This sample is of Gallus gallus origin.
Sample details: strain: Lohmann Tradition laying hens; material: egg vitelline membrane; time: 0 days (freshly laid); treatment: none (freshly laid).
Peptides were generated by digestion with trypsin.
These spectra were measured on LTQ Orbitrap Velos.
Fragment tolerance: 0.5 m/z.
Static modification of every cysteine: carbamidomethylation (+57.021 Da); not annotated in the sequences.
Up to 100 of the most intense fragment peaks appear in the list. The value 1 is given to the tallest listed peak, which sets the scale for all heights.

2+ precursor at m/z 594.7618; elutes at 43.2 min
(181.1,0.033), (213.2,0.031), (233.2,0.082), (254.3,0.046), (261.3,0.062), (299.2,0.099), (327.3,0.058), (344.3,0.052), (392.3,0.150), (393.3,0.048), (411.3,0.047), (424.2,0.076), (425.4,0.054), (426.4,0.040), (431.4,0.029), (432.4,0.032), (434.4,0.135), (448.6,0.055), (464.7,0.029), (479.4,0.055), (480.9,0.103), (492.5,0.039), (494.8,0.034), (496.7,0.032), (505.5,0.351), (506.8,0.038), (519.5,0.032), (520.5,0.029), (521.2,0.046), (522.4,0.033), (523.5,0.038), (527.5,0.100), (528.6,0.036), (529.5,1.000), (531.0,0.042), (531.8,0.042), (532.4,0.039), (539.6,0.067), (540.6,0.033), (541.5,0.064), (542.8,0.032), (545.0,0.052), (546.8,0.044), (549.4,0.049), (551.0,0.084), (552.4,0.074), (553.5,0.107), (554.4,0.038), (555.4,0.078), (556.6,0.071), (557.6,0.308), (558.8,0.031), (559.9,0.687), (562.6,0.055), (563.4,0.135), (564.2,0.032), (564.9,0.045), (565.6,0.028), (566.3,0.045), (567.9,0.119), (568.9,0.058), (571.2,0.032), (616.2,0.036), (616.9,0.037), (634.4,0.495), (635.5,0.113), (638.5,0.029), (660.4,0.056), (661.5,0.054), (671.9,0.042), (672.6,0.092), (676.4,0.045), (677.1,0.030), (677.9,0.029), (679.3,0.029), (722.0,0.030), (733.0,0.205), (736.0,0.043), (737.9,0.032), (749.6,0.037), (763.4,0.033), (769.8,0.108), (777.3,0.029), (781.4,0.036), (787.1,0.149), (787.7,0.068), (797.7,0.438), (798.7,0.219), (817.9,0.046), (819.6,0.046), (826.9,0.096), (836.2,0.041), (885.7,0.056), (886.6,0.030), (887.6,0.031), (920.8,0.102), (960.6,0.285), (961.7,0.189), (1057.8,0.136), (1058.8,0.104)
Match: MPYYEACVR
Assignment confidence: firm
Modified residues: only the fixed ones
Precursor error: -1.1 ppm
Bonds covered: 6 of 8
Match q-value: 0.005
Observed mass: 1187.509 Da
Peak identities:
392.3  b3
393.3  b3 isotope
434.4  y3
480.9  y7++
505.5  y4
529.5  y8++
555.4  b4
634.4  y5
635.5  y5 isotope
797.7  y6
798.7  y6 isotope
960.6  y7
961.7  y7 isotope
1057.8  y8
1058.8  y8 isotope